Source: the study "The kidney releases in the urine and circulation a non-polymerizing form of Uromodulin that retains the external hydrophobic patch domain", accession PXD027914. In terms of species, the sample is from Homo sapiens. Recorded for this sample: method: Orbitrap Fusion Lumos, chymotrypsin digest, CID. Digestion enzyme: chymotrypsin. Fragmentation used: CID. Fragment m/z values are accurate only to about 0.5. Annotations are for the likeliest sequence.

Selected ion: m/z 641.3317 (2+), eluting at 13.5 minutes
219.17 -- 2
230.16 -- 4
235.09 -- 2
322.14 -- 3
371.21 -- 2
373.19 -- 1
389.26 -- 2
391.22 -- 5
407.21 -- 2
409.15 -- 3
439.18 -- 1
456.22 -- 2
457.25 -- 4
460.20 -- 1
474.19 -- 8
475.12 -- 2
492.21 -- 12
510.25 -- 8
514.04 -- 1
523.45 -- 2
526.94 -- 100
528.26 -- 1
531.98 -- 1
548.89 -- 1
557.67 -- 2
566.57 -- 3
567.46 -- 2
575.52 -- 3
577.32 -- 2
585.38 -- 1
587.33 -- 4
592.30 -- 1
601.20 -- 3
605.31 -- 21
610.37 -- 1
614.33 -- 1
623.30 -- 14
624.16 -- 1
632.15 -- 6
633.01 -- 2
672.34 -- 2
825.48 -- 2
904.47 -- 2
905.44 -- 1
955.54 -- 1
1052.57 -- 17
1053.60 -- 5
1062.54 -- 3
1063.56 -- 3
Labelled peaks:
| m/z | ion |
|---|---|
| 457.25 | y4 |
| 672.34 | y7 |
| 1052.57 | y11 |
| 526.94 | y11²⁺ |
| 230.16 | b2 |
| 510.25 | y5-H2O |
| 407.21 | b4-NH3 |
| 1053.60 | y11 isotope |
Proposed peptide: TQPPSVSGAPGQR
Confidence: 99%
Chemical formula: C53H88N18O19
Observed mass: 1280.649 Da
Specificity: one end was not made by the enzyme
Order not shown by the fragments: T1-Q2, P3-V6, S7-A9, P10-R13